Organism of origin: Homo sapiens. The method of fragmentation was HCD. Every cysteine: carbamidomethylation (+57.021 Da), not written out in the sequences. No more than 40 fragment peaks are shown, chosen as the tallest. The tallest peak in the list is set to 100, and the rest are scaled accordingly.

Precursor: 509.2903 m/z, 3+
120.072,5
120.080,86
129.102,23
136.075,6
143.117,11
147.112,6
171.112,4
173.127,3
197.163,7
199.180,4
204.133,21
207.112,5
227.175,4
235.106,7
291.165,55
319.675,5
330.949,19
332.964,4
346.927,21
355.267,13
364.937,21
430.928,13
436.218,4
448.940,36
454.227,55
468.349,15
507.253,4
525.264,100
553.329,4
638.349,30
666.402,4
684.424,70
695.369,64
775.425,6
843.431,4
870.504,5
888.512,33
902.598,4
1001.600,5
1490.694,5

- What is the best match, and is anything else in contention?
  KILITDFGLAYSGK [almost certain, 99%]

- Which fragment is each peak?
  y1: 147.112
y2: 204.133
y3: 291.165
y4: 454.227
y5: 525.264
y6: 638.349
y6^2: 319.675
y7: 695.369
b3: 355.267
b4: 468.349
b6: 684.424
b8: 888.512
b9: 1001.600
y1-18: 129.102
y4-18: 436.218
y5-18: 507.253
b8-18: 870.504
internal GL-28: 143.117
internal GL: 171.112
internal IL-28: 199.180
internal AY-28: 207.112
internal IL: 227.175
internal AY: 235.106
Imm-F: 120.080
Imm-Y: 136.075

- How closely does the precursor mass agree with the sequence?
  The calculated value is m/z 509.2923, and the resulting error is -4.0 ppm.

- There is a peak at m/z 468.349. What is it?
  The signal at m/z 468.349 is annotated b4: the first 4 residues (KILI), charge 1+.